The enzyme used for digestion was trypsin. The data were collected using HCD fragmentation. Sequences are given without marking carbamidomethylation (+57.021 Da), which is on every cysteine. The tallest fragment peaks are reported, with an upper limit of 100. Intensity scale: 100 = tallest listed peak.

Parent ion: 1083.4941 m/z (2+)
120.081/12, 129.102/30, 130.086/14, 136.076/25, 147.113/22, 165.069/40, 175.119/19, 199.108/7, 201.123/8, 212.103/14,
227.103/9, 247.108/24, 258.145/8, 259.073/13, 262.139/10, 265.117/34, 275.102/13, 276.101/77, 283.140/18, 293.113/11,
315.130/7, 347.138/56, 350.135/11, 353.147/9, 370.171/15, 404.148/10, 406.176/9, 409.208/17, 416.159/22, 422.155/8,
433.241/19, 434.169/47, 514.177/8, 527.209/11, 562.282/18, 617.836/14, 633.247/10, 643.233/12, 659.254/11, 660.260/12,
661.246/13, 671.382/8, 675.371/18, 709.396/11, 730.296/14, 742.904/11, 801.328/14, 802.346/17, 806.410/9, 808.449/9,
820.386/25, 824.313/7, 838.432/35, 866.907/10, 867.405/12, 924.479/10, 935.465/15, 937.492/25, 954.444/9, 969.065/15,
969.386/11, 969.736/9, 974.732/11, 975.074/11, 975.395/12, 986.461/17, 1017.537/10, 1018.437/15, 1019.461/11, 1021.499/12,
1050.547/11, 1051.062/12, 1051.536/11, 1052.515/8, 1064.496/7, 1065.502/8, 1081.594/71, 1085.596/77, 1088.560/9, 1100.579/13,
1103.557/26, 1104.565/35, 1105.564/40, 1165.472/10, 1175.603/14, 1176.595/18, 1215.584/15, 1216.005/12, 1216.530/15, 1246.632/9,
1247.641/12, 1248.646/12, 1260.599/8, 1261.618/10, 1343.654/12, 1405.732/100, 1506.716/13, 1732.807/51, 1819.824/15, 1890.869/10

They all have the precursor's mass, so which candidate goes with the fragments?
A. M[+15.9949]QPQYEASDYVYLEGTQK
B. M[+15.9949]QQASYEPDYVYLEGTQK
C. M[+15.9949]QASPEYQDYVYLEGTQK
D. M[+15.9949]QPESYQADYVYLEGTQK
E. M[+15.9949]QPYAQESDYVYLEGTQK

It's C: M[+15.9949]QASPEYQDYVYLEGTQK. Compare the matched b and y ions: 10 for A, 10 for B, 17 for C, 10 for D and 10 for E.

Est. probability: 99%
Peaks accounted for:
y1-18: 129.10
y1-17: 130.09
imm Y: 136.08
y1: 147.11
b2-64: 212.10
y2-17: 258.15
b2-17: 259.07
b2: 276.10
b3-64: 283.14
b3: 347.14
b4-64: 370.17
a4: 406.18
b4-18: 416.16
y4: 433.24
b4: 434.17
y5: 562.28
internal PEYQD: 633.25
b6-17: 643.23
b6: 660.26
y6: 675.37
y7: 838.43
y14^2: 866.91
y14^2+i: 867.41
y8: 937.49
b10-64: 1165.47
y10: 1215.58
y11: 1343.65
y12: 1506.72
y14: 1732.81
y15: 1819.82
y16: 1890.87